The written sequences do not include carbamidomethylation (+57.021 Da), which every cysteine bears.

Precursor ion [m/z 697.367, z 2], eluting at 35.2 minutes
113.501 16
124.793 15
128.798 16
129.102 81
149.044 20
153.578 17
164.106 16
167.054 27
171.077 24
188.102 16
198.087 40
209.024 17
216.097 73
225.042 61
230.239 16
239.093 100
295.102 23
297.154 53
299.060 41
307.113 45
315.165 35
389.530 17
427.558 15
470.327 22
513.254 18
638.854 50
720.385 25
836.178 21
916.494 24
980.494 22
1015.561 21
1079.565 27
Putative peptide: NTVVIM(+15.99)TSNIGTK
Est. probability: 90%
Formula: C58H104N16O21S | Calculated monoisotopic mass: 1392.7283 Da | Cleavages seen: 4 of 12 | From protein: Negative regulator of genetic competence ClpC/MecB (clpC, A0A0K2GD33) | Position in protein: 648-660 | Protein's organism: Nitrospira moscoviensis | Residues the ladder does not order: N1-T2, I5-M6, T7-K13
What each peak is: [(720.385, "y7"), (980.494, "y9"), (1079.565, "y10"), (216.097, "b2"), (315.165, "b3"), (129.102, "y1-H2O"), (198.087, "b2-H2O"), (297.154, "b3-H2O"), (188.102, "a2")]

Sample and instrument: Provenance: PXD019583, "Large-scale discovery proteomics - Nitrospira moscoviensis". The sample is from Nitrospira moscoviensis. Conditions of this sample: run type: fraction series; strain: M-1; genome: NZ_CP011801.1; material: cells; medium: NOB mineral salts medium with nitrite; setting: membrane bioreactor, steady state; extract: soluble protein fraction, high pH reversed-phase fractionated; fraction: high pH fraction 6. Digestion protease: trypsin. These spectra were measured on Q Exactive.